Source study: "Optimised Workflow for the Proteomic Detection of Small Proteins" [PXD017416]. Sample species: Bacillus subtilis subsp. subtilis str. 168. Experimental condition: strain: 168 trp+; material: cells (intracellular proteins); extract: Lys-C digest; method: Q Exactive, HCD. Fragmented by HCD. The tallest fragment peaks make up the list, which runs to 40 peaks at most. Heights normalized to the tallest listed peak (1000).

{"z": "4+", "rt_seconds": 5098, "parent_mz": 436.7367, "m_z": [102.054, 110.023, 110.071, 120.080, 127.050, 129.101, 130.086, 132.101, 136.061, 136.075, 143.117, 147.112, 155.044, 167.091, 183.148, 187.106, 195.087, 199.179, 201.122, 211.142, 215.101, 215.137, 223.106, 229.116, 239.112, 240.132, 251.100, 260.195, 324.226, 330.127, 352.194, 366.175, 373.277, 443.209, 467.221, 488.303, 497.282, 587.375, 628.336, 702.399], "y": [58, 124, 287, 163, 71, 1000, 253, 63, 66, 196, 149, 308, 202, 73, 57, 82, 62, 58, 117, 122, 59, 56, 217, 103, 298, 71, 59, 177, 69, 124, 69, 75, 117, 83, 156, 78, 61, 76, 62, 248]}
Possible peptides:
#1 NGITHIDYKDVDLLK, 99%
Mods: none
Share of listed intensity explained: 61%
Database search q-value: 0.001
Organism: Bacillus subtilis
Precursor neutral mass: 1742.918 Da
Cleavage: one end was not made by the enzyme
Stretches of unproven order: N1-D7, Y8-K9
Annotated peaks: {"110.071": "immonium H", "129.101": "y1-H2O", "130.086": "y1-NH3", "136.075": "immonium Y", "147.112": "y1", "155.044": "b2-NH3", "260.195": "y2", "330.127": "internal-DVD", "352.194": "internal-ITH", "366.175": "internal-HID", "373.277": "y3", "443.209": "internal-DVDL", "467.221": "internal-THID", "488.303": "y4", "497.282": "y8(2+)", "587.375": "y5", "702.399": "y6"}